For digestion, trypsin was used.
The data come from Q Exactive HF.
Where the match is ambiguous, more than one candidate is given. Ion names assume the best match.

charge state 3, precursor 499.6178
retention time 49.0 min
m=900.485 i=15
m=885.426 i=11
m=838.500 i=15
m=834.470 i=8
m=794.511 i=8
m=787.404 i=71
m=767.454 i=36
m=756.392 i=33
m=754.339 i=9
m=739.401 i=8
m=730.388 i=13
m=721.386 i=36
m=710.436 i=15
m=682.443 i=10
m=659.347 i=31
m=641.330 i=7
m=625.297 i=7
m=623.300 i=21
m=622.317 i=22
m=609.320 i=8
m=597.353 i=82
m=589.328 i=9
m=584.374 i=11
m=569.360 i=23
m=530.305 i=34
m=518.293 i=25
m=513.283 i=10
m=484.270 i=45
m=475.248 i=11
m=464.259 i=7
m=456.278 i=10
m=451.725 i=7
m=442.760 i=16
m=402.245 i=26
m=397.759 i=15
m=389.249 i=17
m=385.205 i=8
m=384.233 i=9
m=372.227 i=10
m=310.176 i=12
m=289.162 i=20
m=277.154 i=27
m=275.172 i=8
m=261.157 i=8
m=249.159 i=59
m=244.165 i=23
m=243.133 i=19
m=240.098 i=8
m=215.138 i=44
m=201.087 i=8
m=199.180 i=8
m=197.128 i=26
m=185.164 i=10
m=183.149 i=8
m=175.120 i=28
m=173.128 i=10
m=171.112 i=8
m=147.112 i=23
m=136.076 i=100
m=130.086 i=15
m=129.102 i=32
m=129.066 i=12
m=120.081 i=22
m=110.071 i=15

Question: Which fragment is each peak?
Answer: 175.120 [y1], 289.162 [y2], 402.245 [y3], 530.305 [y4], 659.347 [y5], 730.388 [y6], 787.404 [y7], 900.485 [y8], 385.205 [b3], 484.270 [b4], 597.353 [b5], 710.436 [b6], 767.454 [b7], 384.233 [b7^2], 838.500 [b8], 513.283 [y4-NH3], 641.330 [y5-H2O], 569.360 [a5], 682.443 [a6]

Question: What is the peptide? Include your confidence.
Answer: RPMVILGAEQLNR (confident, 99%)

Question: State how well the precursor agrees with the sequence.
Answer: The theoretical m/z is 499.6170, which gives an error of +1.5 ppm.

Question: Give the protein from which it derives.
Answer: NADH-ubiquinone oxidoreductase 75 kDa subunit, mitochondrial (A0A7M7R297), residues 481 to 493; it is shared, with other genes numbering 3.

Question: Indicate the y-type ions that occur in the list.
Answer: y1, y2, y3, y4, y5, y6, y7 and y8.

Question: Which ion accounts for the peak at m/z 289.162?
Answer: m/z 289.162 is due to y2, that is, the last 2 residues (NR), charge 1+.